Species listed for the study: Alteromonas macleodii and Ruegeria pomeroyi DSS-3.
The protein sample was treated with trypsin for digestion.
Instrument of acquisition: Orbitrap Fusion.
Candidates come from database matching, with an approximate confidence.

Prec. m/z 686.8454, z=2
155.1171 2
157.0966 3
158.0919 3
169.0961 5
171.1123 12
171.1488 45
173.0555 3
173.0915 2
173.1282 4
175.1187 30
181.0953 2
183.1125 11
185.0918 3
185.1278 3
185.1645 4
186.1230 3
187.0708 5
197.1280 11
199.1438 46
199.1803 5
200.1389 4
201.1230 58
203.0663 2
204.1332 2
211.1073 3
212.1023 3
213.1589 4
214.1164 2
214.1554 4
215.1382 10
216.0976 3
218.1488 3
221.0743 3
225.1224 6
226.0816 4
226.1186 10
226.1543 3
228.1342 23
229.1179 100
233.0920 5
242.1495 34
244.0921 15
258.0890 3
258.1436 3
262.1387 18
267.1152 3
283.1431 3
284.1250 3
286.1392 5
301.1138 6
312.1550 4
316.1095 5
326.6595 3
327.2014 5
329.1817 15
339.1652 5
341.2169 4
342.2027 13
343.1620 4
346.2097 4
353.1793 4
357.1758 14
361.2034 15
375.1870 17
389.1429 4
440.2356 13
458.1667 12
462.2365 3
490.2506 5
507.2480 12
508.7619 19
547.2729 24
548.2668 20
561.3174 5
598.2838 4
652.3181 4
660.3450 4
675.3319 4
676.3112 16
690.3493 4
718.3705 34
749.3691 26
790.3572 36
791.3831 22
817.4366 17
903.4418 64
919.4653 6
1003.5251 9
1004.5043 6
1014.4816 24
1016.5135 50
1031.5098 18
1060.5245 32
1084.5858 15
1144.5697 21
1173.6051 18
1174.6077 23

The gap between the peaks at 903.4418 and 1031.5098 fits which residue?
The spacing comes out at 128.0680. That corresponds to glutamine (Q), residue mass 128.0586.

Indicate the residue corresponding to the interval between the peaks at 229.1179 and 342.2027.
Taking the difference yields 113.0848, in agreement with leucine or isoleucine (L/I), residue mass 113.0841.

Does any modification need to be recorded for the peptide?
No, none.

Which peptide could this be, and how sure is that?
- VEIQLNEGEVDK 90%

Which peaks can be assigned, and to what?
a2 201.1230; b2-H2O 211.1073; b2 229.1179; y2 262.1387; internal GEV 286.1392; internal NEG 301.1138; internal LNE-H2O 339.1652; b3 342.2027; internal LNE 357.1758; y3 361.2034; y4 490.2506; y9-H2O²⁺ 507.2480; y5 547.2729; y6 676.3112; y7 790.3572; y8 903.4418; y9-NH3 1014.4816; y9 1031.5098; y10 1144.5697
Further peaks fit a co-eluting peptide: VVIGGEVGLSDQAK (2+, m/z 686.38): b2 199.1438; y2 218.1488; y3 346.2097; y5 548.2668; y7 718.3705; y8 817.4366; y11 1060.5245; y12 1173.6051